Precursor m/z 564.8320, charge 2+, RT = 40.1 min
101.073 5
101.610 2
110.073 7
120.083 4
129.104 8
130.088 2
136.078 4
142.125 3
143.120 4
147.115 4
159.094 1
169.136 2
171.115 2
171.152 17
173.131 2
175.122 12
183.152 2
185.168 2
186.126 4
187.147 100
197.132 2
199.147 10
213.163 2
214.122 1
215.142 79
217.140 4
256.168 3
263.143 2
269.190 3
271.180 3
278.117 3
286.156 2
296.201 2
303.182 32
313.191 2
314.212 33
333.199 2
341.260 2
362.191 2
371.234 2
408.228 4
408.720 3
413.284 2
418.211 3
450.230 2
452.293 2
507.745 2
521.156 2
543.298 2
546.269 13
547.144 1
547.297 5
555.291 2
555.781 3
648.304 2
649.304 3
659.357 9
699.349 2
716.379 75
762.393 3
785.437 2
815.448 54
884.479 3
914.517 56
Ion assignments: 175.122 y(1), 303.182 y(2), 418.211 y(3), 546.269 y(4), 659.357 y(5), 716.379 y(6), 815.448 y(7), 408.228 y(7)++, 914.517 y(8), 215.142 b(2), 314.212 b(3), 413.284 b(4), 286.156 y(2)-NH3, 699.349 y(6)-NH3, 197.132 b(2)-H2O, 296.201 b(3)-H2O, 452.293 b(5)-H2O, 187.147 a(2), 143.120 int(GI-CO), 171.115 int(GI), 171.152 int(VV-CO), 185.168 int(IV-CO), 199.147 int(VV), 213.163 int(IV), 256.168 int(VVG), 101.073 imm. Q
Best candidate: TIVVGIQDQR (firm, 99%)
Mods: none | Molecular formula: C48H85N15O16 | Monoisotopic mass: 1127.6299 Da | Error: +17.3 ppm | Matched intensity: 83% | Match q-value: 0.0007 | Taxon: Brochothrix thermosphacta | Measured neutral mass: 1127.649 Da | Residues whose order the peaks leave open: T1-I2

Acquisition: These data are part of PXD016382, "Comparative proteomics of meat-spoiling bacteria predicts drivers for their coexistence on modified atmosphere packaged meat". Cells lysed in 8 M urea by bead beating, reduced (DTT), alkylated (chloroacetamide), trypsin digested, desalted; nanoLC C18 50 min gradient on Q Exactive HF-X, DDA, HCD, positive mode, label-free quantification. Protease used: trypsin. Instrument: Q Exactive HF-X (fragmentation by HCD).